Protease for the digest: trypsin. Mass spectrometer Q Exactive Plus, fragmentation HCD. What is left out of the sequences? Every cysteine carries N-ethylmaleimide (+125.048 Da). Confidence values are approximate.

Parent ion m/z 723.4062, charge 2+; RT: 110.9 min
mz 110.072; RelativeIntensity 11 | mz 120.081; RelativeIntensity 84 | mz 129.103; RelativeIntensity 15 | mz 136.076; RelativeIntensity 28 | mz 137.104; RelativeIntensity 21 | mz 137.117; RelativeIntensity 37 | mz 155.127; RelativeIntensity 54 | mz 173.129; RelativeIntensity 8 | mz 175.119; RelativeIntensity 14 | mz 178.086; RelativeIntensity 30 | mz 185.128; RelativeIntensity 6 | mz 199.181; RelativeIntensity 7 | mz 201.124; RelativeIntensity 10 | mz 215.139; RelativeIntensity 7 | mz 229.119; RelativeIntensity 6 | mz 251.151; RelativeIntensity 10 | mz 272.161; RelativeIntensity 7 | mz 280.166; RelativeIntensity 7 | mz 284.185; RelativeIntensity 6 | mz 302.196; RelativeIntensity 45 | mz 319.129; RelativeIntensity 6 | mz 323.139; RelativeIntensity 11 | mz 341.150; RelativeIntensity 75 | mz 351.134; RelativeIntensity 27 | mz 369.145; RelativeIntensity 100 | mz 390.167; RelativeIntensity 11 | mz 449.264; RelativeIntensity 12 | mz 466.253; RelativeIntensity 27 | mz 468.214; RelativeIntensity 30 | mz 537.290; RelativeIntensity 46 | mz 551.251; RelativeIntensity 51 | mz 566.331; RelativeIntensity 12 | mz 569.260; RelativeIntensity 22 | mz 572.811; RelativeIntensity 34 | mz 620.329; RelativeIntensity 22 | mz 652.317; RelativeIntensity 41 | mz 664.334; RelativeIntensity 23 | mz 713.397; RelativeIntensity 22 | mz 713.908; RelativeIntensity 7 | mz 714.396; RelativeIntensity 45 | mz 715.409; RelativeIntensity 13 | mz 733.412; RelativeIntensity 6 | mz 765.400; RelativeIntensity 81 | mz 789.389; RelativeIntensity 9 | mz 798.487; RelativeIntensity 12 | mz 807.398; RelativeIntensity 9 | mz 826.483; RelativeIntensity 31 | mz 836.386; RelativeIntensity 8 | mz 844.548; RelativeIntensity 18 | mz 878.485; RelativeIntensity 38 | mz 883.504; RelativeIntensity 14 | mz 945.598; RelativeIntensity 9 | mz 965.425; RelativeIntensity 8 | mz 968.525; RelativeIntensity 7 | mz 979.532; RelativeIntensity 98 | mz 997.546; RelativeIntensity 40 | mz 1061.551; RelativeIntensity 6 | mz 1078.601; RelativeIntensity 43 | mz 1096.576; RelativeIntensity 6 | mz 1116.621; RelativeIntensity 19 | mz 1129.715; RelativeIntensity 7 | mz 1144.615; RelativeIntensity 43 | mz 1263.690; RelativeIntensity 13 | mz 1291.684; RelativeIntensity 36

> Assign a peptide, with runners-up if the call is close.
R(+10)LASQFIGNFFK(+8), 0.99

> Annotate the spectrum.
[(120.081, "Imm-F"), (137.117, "y1-H2O"), (155.127, "y1"), (272.161, "internal-LAS"), (284.185, "y2-H2O"), (302.196, "y2"), (449.264, "y3"), (566.331, "b5"), (572.811, "b10 2+"), (620.329, "y5"), (713.397, "b6"), (714.396, "precursor-H2O 2+"), (733.412, "y6"), (798.487, "a7"), (826.483, "b7"), (883.504, "b8"), (979.532, "b9-H2O"), (997.546, "b9"), (1116.621, "a10"), (1144.615, "b10"), (1263.690, "a11"), (1291.684, "b11")]

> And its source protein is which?
Apoptosis inhibitor 5 homolog (cass, Q9V431), residues 43 to 54.

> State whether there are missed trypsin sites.
Zero missed sites.